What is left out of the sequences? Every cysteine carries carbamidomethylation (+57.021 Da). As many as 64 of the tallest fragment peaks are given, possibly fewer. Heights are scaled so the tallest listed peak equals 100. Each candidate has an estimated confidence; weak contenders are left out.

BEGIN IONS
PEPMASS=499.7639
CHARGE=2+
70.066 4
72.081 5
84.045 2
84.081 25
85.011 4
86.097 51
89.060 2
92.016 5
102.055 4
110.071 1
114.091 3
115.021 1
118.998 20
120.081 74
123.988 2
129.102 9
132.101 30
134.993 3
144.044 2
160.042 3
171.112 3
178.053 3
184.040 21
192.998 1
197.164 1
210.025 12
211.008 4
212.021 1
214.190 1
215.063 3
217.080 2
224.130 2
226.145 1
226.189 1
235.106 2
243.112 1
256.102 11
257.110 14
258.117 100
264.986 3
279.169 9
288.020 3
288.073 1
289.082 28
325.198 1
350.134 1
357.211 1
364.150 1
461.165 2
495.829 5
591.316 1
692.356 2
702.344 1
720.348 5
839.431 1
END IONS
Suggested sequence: KYEGIEFI
Confidence in the match: possible
Measured neutral mass: 997.513 Da
Peaks accounted for:
- 84.045: imm(E-H2O)
- 84.081: imm(K-NH3)
- 86.097: imm(L/I)
- 102.055: imm(E)
- 114.091: y1-H2O
- 120.081: imm(F)
- 132.101: y1
- 279.169: y2
- 350.134: int(YEG)
- 591.316: b5
- 702.344: b6-H2O
- 720.348: b6

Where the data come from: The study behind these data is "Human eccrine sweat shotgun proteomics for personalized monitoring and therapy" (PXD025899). Sample from Homo sapiens. Sample conditions: material: eccrine sweat; clinical group: healthy. The protein sample was treated with trypsin for digestion. Note that the instrument was Q Exactive Plus. Fragment peaks have been charge-reduced to 1+ wherever their charge could be determined.